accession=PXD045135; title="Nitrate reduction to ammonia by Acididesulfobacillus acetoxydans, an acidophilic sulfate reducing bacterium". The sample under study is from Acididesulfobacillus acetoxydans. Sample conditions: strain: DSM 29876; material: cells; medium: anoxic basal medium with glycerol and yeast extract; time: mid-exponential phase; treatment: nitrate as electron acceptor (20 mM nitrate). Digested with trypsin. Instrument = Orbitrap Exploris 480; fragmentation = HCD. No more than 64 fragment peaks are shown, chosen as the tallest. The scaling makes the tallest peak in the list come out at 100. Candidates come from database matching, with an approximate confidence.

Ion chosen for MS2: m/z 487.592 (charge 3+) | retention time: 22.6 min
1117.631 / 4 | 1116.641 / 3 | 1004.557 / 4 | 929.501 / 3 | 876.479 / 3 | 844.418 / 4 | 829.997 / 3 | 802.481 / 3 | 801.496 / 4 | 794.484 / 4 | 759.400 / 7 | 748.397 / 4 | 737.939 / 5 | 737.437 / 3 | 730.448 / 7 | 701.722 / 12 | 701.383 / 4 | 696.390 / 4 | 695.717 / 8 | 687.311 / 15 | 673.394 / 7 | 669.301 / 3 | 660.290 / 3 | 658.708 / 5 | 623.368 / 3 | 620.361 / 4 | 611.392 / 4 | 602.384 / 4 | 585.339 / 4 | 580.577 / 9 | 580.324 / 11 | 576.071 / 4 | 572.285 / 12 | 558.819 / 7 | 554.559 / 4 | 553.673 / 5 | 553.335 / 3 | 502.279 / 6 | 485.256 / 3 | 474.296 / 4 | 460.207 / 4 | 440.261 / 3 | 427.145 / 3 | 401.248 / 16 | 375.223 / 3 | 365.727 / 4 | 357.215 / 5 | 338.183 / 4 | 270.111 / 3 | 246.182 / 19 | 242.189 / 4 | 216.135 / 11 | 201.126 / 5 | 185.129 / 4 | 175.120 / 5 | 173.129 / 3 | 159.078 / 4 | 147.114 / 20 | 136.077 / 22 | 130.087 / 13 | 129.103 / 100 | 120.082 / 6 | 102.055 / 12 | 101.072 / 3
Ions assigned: {"imm(Q)": 101.072, "imm(F)": 120.082, "imm(Y)": 136.077, "y1": 175.120, "b2": 242.189, "y2": 338.183, "y3": 485.256, "y4": 572.285, "b6": 611.392, "y5-H2O": 669.301, "y5": 687.311}
Candidate sequences:
- KLLAQGYDSFYR (99%)
PTMs: none
Chemical formula: C68H101N17O19
Intensity explained: 17%
Bonds covered: 7 of 11
From protein: 3-hydroxyacyl-CoA dehydrogenase, NAD binding domain protein (DEACI_1576, A0A8S0WYR0)
Measured neutral mass: 1459.754 Da
Residues whose order the peaks leave open: K1-L2, L3-G6